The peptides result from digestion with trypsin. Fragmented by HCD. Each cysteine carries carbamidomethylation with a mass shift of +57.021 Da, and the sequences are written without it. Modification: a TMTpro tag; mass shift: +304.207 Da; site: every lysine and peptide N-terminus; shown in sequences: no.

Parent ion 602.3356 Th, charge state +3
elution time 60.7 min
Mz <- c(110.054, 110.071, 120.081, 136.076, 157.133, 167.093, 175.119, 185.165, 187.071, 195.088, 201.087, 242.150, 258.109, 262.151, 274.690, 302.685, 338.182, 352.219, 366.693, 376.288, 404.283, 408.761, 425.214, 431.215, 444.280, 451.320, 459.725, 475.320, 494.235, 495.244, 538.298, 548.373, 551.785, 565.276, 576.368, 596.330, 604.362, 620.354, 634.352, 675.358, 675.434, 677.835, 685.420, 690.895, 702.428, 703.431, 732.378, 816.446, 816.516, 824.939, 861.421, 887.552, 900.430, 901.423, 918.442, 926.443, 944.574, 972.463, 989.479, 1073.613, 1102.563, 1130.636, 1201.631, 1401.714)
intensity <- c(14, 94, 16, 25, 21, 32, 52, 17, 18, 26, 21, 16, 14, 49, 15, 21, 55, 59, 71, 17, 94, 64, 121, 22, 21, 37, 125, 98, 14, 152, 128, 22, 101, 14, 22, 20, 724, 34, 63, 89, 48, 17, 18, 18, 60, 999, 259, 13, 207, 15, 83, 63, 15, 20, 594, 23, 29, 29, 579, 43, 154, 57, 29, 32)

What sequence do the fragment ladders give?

For the precursor at m/z 602.3356 in charge state 3+, the neutral mass is 1803.985 Da.

y series, read from the C-terminus, starting from water plus a proton (19.018):
y1 175.119: +156.101 = R
y2 262.151: +87.032 = S
y3 425.214: +163.063 = Y
y4 538.298: +113.084 = L/I
y5 675.358: +137.060 = H
y6 732.378: +57.020 = G
y7 861.421: +129.043 = E
y8 918.442: +57.021 = G
y9 989.479: +71.037 = A
y10 1102.563: +113.084 = L/I
y11 1201.631: +99.068 = V
y13 1401.714: +200.083 = maybe A + E; order not shown
Taking the last y ion from MH+ leaves 403.28 = V with the terminal +304.21

Here is the b series, read from the N-terminus and starting from a proton (1.007):
b1 404.283: +403.276 = V with the terminal +304.21
b2 475.320: +71.037 = A
b3 604.362: +129.042 = E
b4 703.431: +99.069 = V
b5 816.516: +113.085 = L/I
b6 887.552: +71.036 = A
b7 944.574: +57.022 = G
b8 1073.613: +129.039 = E
b9 1130.636: +57.023 = G

The matching peptide is VAEVLAGEGHLYSR; 1803.980 Da is its calculated mass. The ladders do not distinguish L from I.

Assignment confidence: 99%
Peak identities: [(175.119, "y1"), (262.151, "y2"), (425.214, "y3"), (538.298, "y4"), (675.358, "y5"), (338.182, "y5++"), (732.378, "y6"), (366.693, "y6++"), (861.421, "y7"), (431.215, "y7++"), (918.442, "y8"), (459.725, "y8++"), (989.479, "y9"), (495.244, "y9++"), (1102.563, "y10"), (551.785, "y10++"), (1201.631, "y11"), (1401.714, "y13"), (404.283, "b1"), (475.320, "b2"), (604.362, "b3"), (703.431, "b4"), (816.516, "b5"), (887.552, "b6"), (944.574, "b7"), (1073.613, "b8"), (1130.636, "b9"), (634.352, "b10++"), (690.895, "b11++"), (900.430, "y8-H2O"), (901.423, "y8-NH3"), (685.420, "b4-H2O"), (376.288, "a1"), (576.368, "a3"), (675.434, "a4"), (596.330, "precursor-H2O+++"), (167.093, "internal GH-CO"), (187.071, "internal GE"), (195.088, "internal GH"), (201.087, "internal AE"), (242.150, "internal LAG"), (258.109, "internal AGE"), (110.071, "immonium H"), (136.076, "immonium Y")]